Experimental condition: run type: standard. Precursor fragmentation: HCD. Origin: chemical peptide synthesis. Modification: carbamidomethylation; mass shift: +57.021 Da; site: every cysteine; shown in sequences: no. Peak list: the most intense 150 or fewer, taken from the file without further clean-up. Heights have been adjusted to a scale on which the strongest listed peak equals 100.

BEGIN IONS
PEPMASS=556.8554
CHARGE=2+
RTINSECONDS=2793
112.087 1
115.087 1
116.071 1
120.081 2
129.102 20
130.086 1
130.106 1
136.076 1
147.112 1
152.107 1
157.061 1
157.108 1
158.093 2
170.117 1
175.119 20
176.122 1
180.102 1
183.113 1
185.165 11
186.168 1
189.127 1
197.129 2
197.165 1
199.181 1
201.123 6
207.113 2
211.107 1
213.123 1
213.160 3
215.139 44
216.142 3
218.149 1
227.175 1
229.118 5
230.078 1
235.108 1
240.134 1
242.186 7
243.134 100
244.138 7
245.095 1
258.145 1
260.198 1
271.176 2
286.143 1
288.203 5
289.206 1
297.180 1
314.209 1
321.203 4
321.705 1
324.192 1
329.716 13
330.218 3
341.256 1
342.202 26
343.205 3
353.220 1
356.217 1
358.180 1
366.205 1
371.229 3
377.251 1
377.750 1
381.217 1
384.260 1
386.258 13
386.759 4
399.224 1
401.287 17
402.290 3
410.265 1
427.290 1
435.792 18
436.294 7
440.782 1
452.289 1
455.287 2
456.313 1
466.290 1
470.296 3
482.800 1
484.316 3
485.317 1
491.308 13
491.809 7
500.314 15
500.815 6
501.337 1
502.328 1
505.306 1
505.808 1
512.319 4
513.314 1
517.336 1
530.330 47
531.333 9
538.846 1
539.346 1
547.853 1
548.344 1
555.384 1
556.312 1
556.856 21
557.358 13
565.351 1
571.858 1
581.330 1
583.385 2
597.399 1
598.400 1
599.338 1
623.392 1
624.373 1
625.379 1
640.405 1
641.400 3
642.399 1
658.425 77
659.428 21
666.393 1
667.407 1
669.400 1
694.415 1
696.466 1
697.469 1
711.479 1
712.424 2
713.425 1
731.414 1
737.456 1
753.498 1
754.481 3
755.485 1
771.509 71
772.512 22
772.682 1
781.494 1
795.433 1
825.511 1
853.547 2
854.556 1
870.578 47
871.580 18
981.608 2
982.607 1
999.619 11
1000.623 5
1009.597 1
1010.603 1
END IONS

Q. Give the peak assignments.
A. 175.119 (y(1)), 288.203 (y(2)), 401.287 (y(3)), 530.330 (y(4)), 658.425 (y(5)), 329.716 (y(5)^2), 771.509 (y(6)), 386.258 (y(6)^2), 870.578 (y(7)), 435.792 (y(7)^2), 999.619 (y(8)), 500.314 (y(8)^2), 243.134 (b(2)), 342.202 (b(3)), 455.287 (b(4)), 583.385 (b(5)), 712.424 (b(6)), 825.511 (b(7)), 157.108 (y(1)-H2O), 158.093 (y(1)-NH3), 271.176 (y(2)-NH3), 384.260 (y(3)-NH3), 512.319 (y(4)-H2O), 641.400 (y(5)-NH3), 321.203 (y(5)-NH3^2), 753.498 (y(6)-H2O), 754.481 (y(6)-NH3), 377.251 (y(6)-H2O^2), 853.547 (y(7)-NH3), 981.608 (y(8)-H2O), 491.308 (y(8)-H2O^2), 324.192 (b(3)-H2O), 694.415 (b(6)-H2O), 215.139 (a(2)), 314.209 (a(3)), 427.290 (a(4)), 555.384 (a(5)), 547.853 (precursor-H2O^2), 548.344 (precursor-NH3^2), 556.856 (precursor^2), 185.165 (internal VL-CO), 199.181 (internal LL-CO), 201.123 (internal EV-CO), 211.107 (internal EV-H2O), 213.160 (internal VL), 227.175 (internal LL), 229.118 (internal EV), 240.134 (internal KE-H2O), 242.186 (internal LK), 258.145 (internal KE), 341.256 (internal VLK), 353.220 (internal LKE-H2O), 356.217 (internal ELL), 371.229 (internal LKE), 470.296 (internal EVLK), 484.316 (internal LKEL), 112.087 (immonium R-NH3), 176.122 (y(1) isotope), 186.168 (internal VL-CO isotope), 216.142 (a(2) isotope), 244.138 (b(2) isotope), 289.206 (y(2) isotope), 321.705 (y(5)-NH3^2 isotope), 330.218 (y(5)^2 isotope), 343.205 (b(3) isotope), 377.750 (y(6)-H2O^2 isotope), 386.759 (y(6)^2 isotope), 402.290 (y(3) isotope), 436.294 (y(7)^2 isotope), 485.317 (internal LKEL isotope), 491.809 (y(8)-H2O^2 isotope), 500.815 (y(8)^2 isotope), 531.333 (y(4) isotope), 557.358 (precursor^2 isotope), 642.399 (y(5)-NH3 isotope), 659.428 (y(5) isotope), 713.425 (b(6) isotope), 755.485 (y(6)-NH3 isotope), 772.512 (y(6) isotope), 854.556 (y(7)-NH3 isotope), 871.580 (y(7) isotope), 982.607 (y(8)-H2O isotope), 1000.623 (y(8) isotope)

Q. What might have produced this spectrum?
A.
  LEVLKELLR (confidence 0.99)